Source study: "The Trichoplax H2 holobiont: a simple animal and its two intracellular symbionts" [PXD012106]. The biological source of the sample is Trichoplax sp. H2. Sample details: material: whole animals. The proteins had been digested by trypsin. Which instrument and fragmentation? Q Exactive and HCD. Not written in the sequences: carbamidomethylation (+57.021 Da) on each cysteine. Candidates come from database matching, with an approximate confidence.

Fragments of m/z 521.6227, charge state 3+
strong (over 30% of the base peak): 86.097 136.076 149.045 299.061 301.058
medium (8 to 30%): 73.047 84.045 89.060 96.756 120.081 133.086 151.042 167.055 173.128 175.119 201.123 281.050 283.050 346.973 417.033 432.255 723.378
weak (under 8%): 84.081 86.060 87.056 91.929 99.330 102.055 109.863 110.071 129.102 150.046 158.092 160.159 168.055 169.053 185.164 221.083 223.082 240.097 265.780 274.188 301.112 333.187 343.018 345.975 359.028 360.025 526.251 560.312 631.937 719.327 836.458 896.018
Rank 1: SLADNLILYQVTGR 0.99
Molecular formula: C69H115N19O22
Explained intensity: 32%
Cleavages seen: 7 of 13
Residues whose order the peaks leave open: S1-L2, A3-I7, T12-G13
Peak identities: 175.119 (y_1); 333.187 (y_3); 432.255 (y_4); 560.312 (y_5); 723.378 (y_6); 836.458 (y_7); 201.123 (b_2); 158.092 (y_1-NH3); 173.128 (a_2); 301.112 (internal ADN); 84.045 (imm(Q-NH3)); 86.097 (imm(L/I)); 87.056 (imm(N)); 136.076 (imm(Y))